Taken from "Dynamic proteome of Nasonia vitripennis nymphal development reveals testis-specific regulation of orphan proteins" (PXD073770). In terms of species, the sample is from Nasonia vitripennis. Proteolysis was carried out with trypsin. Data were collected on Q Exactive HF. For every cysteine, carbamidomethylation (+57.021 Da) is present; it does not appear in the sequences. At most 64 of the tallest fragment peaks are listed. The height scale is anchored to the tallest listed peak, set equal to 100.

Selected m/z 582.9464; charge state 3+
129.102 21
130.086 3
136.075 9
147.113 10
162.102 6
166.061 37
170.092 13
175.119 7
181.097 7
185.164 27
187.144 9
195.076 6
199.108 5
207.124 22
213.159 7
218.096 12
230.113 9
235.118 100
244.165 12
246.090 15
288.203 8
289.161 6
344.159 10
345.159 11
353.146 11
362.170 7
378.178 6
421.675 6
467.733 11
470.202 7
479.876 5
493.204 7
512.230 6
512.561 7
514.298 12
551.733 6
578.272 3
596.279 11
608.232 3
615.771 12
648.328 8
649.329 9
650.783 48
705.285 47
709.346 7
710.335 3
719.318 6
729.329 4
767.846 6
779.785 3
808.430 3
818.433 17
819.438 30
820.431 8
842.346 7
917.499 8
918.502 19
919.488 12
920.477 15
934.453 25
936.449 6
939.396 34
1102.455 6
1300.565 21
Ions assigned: {"147.113": "y(1)", "378.178": "y(3)", "493.204": "y(4)", "608.232": "y(5)", "705.285": "y(6)", "353.146": "y(6) 2+", "842.346": "y(7)", "421.675": "y(7) 2+", "939.396": "y(8)", "470.202": "y(8) 2+", "1102.455": "y(9)", "551.733": "y(9) 2+", "1300.565": "y(11)", "650.783": "y(11) 2+", "719.318": "y(12) 2+", "479.876": "y(12) 3+", "767.846": "y(13) 2+", "512.230": "y(13) 3+", "213.159": "b(2)", "808.430": "b(7)", "129.102": "y(1)-H2O", "130.086": "y(1)-NH3", "185.164": "a(2)", "344.159": "internal-PTY-H2O", "362.170": "internal-PTY", "596.279": "internal-PHPTY", "136.075": "Imm-Y", "512.561": "y(13) 3+ 13C"}
Best hit: VLPHPTYPHPDDCAK
Probability: 0.99
Molecular formula: C78H115N21O23S
Theoretical neutral mass: 1745.8195 Da
Share of listed intensity explained: 41%
Bonds covered: 11 of 14
Neutral mass: 1745.817 Da